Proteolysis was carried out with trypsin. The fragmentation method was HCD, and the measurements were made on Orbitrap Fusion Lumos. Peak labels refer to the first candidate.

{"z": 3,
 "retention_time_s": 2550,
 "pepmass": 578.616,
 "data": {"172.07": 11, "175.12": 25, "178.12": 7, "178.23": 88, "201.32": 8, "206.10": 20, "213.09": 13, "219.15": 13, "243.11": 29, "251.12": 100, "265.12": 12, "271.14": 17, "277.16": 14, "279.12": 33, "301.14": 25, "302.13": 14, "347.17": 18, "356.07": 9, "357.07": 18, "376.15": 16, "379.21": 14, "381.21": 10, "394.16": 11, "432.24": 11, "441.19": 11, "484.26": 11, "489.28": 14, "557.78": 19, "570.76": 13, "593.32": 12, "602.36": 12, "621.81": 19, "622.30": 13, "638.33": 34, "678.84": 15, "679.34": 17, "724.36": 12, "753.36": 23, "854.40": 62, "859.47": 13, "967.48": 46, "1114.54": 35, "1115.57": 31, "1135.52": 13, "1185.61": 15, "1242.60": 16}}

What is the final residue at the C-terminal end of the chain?
R, that is, arginine.

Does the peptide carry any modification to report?
Nope.

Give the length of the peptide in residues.
15 amino acid residues.

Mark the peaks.
175.12: y1 +R | 347.17: y3 +GD | 638.33: y5 +YK | 753.36: y6 +D | 854.40: y7 +T | 967.48: y8 +L | 1114.54: y9 +F | 557.78: y9++ | 1185.61: y10 +A | 1242.60: y11 +G | 621.81: y11++ | 678.84: y12++ +N | 279.12: b2 +MF | 251.12: a2 | 172.07: internal-NG | 243.11: internal-NGA | 271.14: internal-VNG | 679.34: y12++ isotope

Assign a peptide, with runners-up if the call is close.
MFVNGAFLTDYKGDR
Confidence: firm, 99%

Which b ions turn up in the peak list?
b2.

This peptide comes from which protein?
Uncharacterized protein (I4F81_003466, A0ACC3BSA1, Pyropia yezoensis), residues 732 to 746.

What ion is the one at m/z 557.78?
The ion observed at m/z 557.78 is y9++. It represents the last 9 residues (FLTDYKGDR), charge 2+.